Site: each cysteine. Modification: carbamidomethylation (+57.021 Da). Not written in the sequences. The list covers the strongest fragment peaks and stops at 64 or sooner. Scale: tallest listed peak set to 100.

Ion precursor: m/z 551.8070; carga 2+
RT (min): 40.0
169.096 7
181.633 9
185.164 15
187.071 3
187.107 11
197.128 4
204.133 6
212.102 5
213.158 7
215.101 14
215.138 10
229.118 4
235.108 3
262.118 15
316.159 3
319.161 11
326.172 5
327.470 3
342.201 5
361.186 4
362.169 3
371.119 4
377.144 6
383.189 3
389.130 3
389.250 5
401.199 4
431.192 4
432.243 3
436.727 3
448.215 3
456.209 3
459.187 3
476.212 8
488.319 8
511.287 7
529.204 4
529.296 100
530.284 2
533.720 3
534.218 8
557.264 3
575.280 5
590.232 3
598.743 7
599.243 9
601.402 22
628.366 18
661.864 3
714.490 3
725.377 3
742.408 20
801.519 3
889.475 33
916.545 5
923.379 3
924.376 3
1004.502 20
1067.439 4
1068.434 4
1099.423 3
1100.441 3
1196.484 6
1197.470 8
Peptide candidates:
- ADDSIIVTLR, probability 0.90
Calculated mass: 1101.6030 Da | Precursor mass error: -3.2 ppm | Explained intensity: 11% | Cleavages seen: 6 of 9 | Observed mass: 1101.599 Da | Specificity: one end was not made by the enzyme | Stretches of unproven order: A1-D2, T8-R10
Peak assignments:
- 187.07: b2
- 371.12: b4-H2O
- 389.13: b4
- 389.25: y3
- 488.32: y4
- 601.40: y5
- 714.49: y6
- 801.52: y7
- 916.55: y8

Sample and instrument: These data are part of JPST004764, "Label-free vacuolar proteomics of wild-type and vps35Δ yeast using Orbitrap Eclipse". The sample analysed here came from Saccharomyces cerevisiae. Recorded for this sample: strain: BY4741; material: isolated vacuoles; genotype: wild type; time: stationary phase. Peptides were produced with trypsin as the protease. Acquired on Orbitrap Eclipse with HCD.